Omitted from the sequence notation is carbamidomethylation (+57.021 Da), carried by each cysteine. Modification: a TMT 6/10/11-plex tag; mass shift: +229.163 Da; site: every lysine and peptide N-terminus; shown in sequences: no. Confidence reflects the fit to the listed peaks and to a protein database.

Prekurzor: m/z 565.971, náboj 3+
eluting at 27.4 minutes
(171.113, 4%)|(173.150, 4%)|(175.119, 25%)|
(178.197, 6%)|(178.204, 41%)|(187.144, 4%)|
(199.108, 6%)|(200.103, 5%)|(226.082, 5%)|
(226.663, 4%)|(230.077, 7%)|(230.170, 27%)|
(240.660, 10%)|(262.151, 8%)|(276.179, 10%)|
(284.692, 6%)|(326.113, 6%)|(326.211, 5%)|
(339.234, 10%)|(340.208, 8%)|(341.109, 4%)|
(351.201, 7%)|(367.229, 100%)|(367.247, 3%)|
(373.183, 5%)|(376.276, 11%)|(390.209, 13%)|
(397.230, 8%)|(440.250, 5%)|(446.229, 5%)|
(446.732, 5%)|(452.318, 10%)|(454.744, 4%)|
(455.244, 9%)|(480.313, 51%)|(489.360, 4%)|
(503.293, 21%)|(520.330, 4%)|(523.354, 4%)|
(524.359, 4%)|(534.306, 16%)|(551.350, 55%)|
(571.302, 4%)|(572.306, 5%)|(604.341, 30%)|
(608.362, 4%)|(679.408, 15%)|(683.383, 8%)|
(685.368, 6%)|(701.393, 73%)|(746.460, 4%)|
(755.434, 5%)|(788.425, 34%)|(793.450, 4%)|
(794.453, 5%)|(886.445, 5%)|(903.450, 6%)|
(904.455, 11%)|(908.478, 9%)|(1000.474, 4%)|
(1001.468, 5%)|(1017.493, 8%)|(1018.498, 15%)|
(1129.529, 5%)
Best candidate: HIAQNDSPTLQSR
Confidence: firm
Also possible: none found
Calculated mass: 1694.8903 Da | Bonds covered: 12 of 12 | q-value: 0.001 | Species: Mus musculus | Specificity: one end was not made by the enzyme
Fragment annotation:
(171.113, 4%) PT-28 internal|(173.150, 4%) none|(175.119, 25%) y1|
(178.197, 6%) none|(178.204, 41%) none|(187.144, 4%) none|
(199.108, 6%) PT internal|(200.103, 5%) AQ internal|(226.082, 5%) none|
(226.663, 4%) none|(230.077, 7%) ND internal|(230.170, 27%) tag ion|
(240.660, 10%) b2(2+)|(262.151, 8%) y2|(276.179, 10%) b3(2+)|
(284.692, 6%) none|(326.113, 6%) none|(326.211, 5%) none|
(339.234, 10%) a1|(340.208, 8%) b4(2+)|(341.109, 4%) none|
(351.201, 7%) y6(2+)|(367.229, 100%) b1|(367.247, 3%) none|
(373.183, 5%) y3-17|(376.276, 11%) none|(390.209, 13%) y3|
(397.230, 8%) b5(2+)|(440.250, 5%) PTLQ internal|(446.229, 5%) b6-17(2+)|
(446.732, 5%) none|(452.318, 10%) a2|(454.744, 4%) b6(2+)|
(455.244, 9%) none|(480.313, 51%) b2|(489.360, 4%) none|
(503.293, 21%) y4|(520.330, 4%) none|(523.354, 4%) a3|
(524.359, 4%) none|(534.306, 16%) none|(551.350, 55%) b3|
(571.302, 4%) none|(572.306, 5%) none|(604.341, 30%) y5|
(608.362, 4%) none|(679.408, 15%) b4|(683.383, 8%) y6-18|
(685.368, 6%) none|(701.393, 73%) y6|(746.460, 4%) none|
(755.434, 5%) none|(788.425, 34%) y7|(793.450, 4%) b5|
(794.453, 5%) none|(886.445, 5%) none|(903.450, 6%) y8|
(904.455, 11%) none|(908.478, 9%) b6|(1000.474, 4%) y9-17|
(1001.468, 5%) none|(1017.493, 8%) y9|(1018.498, 15%) none|
(1129.529, 5%) none

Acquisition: The analysed material came from Mus musculus. Sample details: run type: fraction series; material: liver; genotype: Hlcs floxed; time: 24 h fasted; tmt mix: eGFP-injected control and iCre-injected Hlcs liver knockout; fraction: 21. The protease used was trypsin. Mass spectrometer: Orbitrap Fusion Lumos. Fragmentation method: HCD.